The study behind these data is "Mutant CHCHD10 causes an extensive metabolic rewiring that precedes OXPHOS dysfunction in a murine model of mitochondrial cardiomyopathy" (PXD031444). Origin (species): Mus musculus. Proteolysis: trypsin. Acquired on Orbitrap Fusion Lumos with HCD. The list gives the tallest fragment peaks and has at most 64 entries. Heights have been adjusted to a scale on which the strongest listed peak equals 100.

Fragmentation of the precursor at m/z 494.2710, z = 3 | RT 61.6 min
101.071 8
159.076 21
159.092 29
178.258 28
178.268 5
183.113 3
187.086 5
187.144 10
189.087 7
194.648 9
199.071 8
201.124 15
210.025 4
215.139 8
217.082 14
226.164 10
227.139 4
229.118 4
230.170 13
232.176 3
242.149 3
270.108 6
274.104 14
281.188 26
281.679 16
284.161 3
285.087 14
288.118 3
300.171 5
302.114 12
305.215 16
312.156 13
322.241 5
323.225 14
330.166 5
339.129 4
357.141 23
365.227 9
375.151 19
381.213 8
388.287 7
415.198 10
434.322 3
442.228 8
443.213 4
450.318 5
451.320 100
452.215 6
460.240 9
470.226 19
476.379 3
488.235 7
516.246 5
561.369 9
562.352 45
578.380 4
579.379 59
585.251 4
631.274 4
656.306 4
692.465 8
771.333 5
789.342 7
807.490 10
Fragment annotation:
451.32  y1
579.38  y2
562.35  y2-NH3
159.09  immonium W
357.14  b4-H2O
159.08  b2
375.15  b4
470.23  b5-H2O
281.68  y2-NH3++
305.22  tag ion
201.12  int(DI-CO)
274.10  b3
217.08  int(DT)
312.16  int(DTL-H2O)
302.11  int(WD)
226.16  y1++
415.20  int(LWD)
807.49  y4
187.14  int(TL-CO)
460.24  a5
561.37  y2-H2O
692.47  y3
199.07  int(DT-H2O)
101.07  immonium Q
215.14  int(TL)
189.09  int(DT-CO)
789.34  b7
488.24  b5
270.11  int(ADT-H2O)
300.17  int(LW)
771.33  b7-H2O
330.17  int(DTL)
516.25  int(DTLW)
656.31  b6-H2O
229.12  int(DI)
242.15  int(IQ)
288.12  int(ADT)
Peptide: SADTLWDIQK[TMTpro] [99%]
Molecular formula: C60[13C]7H106N14[15N]2O21 | Calculated monoisotopic mass: 1479.7894 Da | Matched intensity: 73% | Neutral mass: 1479.791 Da